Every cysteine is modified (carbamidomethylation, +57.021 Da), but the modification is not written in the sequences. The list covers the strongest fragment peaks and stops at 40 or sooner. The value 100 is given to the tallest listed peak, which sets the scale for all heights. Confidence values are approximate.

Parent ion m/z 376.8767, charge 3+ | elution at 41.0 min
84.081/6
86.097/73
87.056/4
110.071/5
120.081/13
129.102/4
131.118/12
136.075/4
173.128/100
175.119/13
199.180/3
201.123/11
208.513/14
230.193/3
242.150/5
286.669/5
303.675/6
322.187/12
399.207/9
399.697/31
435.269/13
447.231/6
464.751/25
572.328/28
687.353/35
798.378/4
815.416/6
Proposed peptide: SLLQDHIFR (confidence 99%)
Mods: none | Matched intensity: 86% | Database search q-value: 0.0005
Assigned peaks: 173.128 a2, 86.097 immonium L/I, 687.353 y5, 399.697 y6-NH3++, 572.328 y4, 464.751 y7++, 435.269 y3, 175.119 y1, 120.081 immonium F, 322.187 y2, 201.123 b2, 399.207 y6-H2O++, 815.416 y6, 242.150 internal LQ, 286.669 y4++, 110.071 immonium H, 798.378 y6-NH3

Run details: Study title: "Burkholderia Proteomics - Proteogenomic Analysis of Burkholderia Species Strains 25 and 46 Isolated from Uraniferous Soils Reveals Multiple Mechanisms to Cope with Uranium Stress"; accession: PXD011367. Source species: Burkholderia sp. H5.7(2011). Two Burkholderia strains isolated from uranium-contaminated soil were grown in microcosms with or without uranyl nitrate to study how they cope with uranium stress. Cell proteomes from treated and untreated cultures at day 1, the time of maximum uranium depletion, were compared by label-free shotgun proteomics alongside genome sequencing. Sample conditions: strain: SRS-46; genome: SAMN08567954; material: cells; treatment: untreated (no uranium); dose: 0 µM uranium; time: 1 day; medium: 4 M medium with 0.04% yeast extract. Protein digestion was performed with trypsin. The instrument was Q Exactive.